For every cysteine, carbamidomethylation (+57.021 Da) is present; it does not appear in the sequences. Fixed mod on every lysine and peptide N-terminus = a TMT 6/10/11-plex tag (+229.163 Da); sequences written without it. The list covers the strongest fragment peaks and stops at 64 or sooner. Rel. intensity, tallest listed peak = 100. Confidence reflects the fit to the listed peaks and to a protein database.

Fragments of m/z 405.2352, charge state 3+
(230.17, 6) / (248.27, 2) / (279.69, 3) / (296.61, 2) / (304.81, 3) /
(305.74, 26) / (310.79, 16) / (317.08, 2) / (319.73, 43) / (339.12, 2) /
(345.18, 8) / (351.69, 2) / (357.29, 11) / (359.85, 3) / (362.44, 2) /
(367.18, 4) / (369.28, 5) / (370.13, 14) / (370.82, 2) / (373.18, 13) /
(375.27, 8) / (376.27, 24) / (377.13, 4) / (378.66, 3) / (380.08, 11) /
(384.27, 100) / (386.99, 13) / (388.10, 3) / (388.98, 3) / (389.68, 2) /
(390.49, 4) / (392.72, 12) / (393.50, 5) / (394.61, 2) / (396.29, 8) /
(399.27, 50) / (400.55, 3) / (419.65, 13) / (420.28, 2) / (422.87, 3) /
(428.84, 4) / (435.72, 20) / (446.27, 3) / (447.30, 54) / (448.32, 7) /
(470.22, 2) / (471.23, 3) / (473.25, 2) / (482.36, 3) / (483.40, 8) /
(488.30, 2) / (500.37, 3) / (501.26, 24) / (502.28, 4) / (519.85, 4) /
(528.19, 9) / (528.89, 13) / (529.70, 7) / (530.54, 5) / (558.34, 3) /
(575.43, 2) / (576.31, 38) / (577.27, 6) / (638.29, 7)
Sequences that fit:
  SPSHEAK (99%)
Modified residues: only the fixed ones
Mass error: -2.5 ppm
Matched intensity: 60%
Cleavages seen: 4 of 6
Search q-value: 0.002
Protein: Acyl-CoA dehydrogenase family, member 10 (Acad10, A0ABZ3NNP8)
Position in protein: 643-649
Measured neutral mass: 1212.684 Da
Cleavage: one end was not made by the enzyme
Order not shown by the fragments: S1-S3
Fragment annotation: 384.27 [b5^2]; 447.30 [y2]; 399.27 [prec-H2O^3]; 319.73 [b4^2]; 576.31 [y3]; 501.26 [b3]; 376.27 [y1]; 310.79 [b4-H2O^2]; 419.65 [b6^2]; 357.29 [y4^2]; 448.32 [y2 iso1]; 638.29 [b4]; 577.27 [y3 iso1]; 377.13 [y1 iso1]; 502.28 [b3 iso1]; 558.34 [y3-H2O]; 473.25 [a3]

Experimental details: Sample organism: Rattus norvegicus. Sample conditions: strain: Han Wistar (RjHan:WI); time: 12 weeks on diet; diet: CDAA and CSAA animals mixed in one TMT plex. Proteolysis was carried out with trypsin. Acquisition: CID on Orbitrap Fusion Lumos. MS2 resolution: low (0.5 m/z tolerance).